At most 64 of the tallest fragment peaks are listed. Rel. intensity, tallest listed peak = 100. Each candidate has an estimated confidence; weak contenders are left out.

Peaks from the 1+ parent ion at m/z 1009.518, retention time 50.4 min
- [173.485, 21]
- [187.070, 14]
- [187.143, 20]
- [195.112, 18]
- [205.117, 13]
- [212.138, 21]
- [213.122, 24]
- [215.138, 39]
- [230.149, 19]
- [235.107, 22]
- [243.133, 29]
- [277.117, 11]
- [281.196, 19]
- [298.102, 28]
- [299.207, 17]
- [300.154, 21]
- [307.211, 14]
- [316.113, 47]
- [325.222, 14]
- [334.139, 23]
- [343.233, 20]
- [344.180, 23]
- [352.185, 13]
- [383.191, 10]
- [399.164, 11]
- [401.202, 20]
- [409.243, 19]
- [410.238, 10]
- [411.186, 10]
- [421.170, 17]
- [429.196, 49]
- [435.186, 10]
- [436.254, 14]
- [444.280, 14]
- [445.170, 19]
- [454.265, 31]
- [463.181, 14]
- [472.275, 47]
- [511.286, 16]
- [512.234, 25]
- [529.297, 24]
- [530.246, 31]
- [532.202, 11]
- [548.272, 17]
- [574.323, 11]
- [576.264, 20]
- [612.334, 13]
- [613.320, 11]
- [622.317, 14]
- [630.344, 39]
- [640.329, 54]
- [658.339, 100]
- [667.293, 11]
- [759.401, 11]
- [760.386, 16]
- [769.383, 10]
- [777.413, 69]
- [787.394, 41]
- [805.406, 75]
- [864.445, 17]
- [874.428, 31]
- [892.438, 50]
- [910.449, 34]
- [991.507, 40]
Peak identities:
205.117 → y2 +SV
352.185 → y3 +F
667.293 → y6 +EGE
230.149 → b2 +KT
343.233 → b3 +L
472.275 → b4 +E
529.297 → b5 +G
658.339 → b6 +E
805.406 → b7 +F
892.438 → b8 +S
454.265 → b4-H2O
511.286 → b5-H2O
640.329 → b6-H2O
787.394 → b7-H2O
874.428 → b8-H2O
444.280 → a4
630.344 → a6
777.413 → a7
864.445 → a8
991.507 → precursor-H2O
298.102 → internal EGE-H2O
300.154 → internal LEG
316.113 → internal EGE
334.139 → internal GEF
344.180 → internal TLE
401.202 → internal TLEG
421.170 → internal GEFS
429.196 → internal LEGE
463.181 → internal EGEF
Peptide: KTLEGEFSV, almost certain, 99%
Formula: C45H72N10O16
Intensity explained: 61%
Neutral mass: 1008.511 Da
Order not shown by the fragments: K1-T2

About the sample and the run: Derived from Homo sapiens. The sample: run type: fraction series; strain: SK-N-MC expressing HLA-A*02:01; material: cells; health: Ewing sarcoma; treatment: untreated; extract: HLA class I peptides (bb7.2 immunoprecipitation); fraction: 9. Digestion enzyme: none used. Analysis was carried out on Orbitrap Fusion.